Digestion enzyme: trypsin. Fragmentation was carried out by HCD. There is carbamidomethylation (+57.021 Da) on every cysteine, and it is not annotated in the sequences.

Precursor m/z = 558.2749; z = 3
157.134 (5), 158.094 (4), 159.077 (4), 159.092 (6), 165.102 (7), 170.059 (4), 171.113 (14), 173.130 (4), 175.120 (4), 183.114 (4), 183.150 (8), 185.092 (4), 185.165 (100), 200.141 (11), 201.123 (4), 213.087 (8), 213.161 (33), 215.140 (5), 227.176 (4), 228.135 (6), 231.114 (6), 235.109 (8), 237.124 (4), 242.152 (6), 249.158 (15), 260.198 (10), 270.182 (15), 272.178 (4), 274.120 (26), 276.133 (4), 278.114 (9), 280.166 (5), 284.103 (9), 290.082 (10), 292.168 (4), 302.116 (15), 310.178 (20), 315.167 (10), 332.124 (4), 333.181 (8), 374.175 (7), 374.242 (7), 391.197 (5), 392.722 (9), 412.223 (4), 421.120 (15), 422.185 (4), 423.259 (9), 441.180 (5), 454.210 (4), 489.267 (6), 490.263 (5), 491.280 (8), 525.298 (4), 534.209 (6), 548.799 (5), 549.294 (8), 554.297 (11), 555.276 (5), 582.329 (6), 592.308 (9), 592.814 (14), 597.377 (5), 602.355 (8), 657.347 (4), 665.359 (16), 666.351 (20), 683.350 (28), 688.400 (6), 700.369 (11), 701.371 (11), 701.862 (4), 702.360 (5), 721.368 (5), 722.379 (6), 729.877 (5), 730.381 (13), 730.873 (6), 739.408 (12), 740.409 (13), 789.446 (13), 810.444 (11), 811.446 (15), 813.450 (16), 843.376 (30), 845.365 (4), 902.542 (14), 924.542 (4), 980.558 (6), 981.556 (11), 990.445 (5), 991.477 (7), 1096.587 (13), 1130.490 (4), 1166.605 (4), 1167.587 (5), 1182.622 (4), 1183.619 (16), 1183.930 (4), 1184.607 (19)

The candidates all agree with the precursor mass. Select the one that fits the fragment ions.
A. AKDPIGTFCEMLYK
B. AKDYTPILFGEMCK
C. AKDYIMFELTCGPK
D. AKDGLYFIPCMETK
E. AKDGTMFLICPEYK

A fits best.

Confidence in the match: confident
Ion assignments: 183.114 b(2)-NH3; 200.141 b(2); 292.168 y(2)-H2O; 310.178 y(2); 315.167 b(3); 333.181 b(7)-H2O²⁺; 374.175 int(EML); 412.223 b(4); 421.120 int(CEM); 422.185 y(6)²⁺; 423.259 y(3); 525.298 b(5); 534.209 int(CEML); 554.297 y(4); 582.329 b(6); 665.359 b(7)-H2O; 666.351 b(7)-NH3; 683.350 y(5); 843.376 y(6); 990.445 y(7); 1130.490 y(9)-H2O